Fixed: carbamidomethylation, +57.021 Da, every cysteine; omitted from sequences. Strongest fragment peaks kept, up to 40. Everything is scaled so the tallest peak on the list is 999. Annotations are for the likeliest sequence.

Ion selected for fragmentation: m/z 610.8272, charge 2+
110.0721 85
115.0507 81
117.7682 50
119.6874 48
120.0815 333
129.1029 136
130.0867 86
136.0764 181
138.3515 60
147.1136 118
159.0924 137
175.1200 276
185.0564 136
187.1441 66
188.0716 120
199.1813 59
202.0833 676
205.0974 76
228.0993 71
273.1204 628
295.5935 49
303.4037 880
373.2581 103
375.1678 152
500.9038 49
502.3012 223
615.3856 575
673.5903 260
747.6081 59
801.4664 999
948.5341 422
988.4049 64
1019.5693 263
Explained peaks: 175.1200 is y1 +R, 373.2581 is y3 +VV, 502.3012 is y4 +E, 615.3856 is y5 +L, 801.4664 is y6 +W, 948.5341 is y7 +F, 1019.5693 is y8 +A, 202.0833 is b2 +SN, 273.1204 is b3 +A, 185.0564 is b2-NH3, 120.0815 is immonium F, 159.0924 is immonium W
Call: SNAFWLEVVR (almost certain, 99%)
Modified residues: none; Formula: C57H85N15O15; Monoisotopic mass: 1219.6350 Da; Mass error: +4.0 ppm; Species: Drosophila melanogaster; Precursor neutral mass: 1219.640 Da

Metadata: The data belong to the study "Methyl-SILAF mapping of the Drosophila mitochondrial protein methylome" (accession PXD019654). The biological material was derived from Drosophila melanogaster. The proteins underwent trypsin digestion. Note that fragmentation was by HCD.